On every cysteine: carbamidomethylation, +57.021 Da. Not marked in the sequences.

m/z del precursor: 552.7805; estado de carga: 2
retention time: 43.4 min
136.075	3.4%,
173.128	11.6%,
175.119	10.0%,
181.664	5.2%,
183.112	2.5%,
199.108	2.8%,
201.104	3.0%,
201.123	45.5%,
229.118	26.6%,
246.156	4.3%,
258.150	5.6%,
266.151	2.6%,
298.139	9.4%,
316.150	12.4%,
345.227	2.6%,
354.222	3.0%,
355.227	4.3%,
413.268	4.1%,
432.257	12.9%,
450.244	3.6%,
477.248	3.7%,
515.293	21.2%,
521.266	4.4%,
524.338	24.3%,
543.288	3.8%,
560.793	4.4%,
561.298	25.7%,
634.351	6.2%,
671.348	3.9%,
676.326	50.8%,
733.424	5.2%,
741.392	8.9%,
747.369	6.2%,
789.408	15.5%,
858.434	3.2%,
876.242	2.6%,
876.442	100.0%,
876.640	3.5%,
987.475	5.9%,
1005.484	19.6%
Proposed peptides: {"VESIDESVAR": "confident"}
Calculated mass: 1103.5459 Da | Precursor error: +0.5 ppm | Share of listed intensity explained: 70% | Cleavages seen: 9 of 9 | Source protein: Chromosome partition protein Smc (smc, P9WGF3) | Protein's organism: Mycobacterium tuberculosis | Precursor neutral mass: 1103.546 Da
Ions assigned: {"175.119": "y1", "201.123": "a2", "229.118": "b2", "246.156": "y2", "298.139": "b3-H2O", "316.150": "b3", "345.227": "y3", "432.257": "y4", "543.288": "y5-H2O", "561.298": "y5", "676.326": "y6", "789.408": "y7", "858.434": "y8-H2O", "876.442": "y8", "987.475": "y9-H2O", "1005.484": "y9"}

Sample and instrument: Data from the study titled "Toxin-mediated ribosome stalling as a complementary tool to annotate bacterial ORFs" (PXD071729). organism=Mycobacterium tuberculosis H37Rv. Proteins were proteolysed with trypsin. Instrument of acquisition: Orbitrap Eclipse.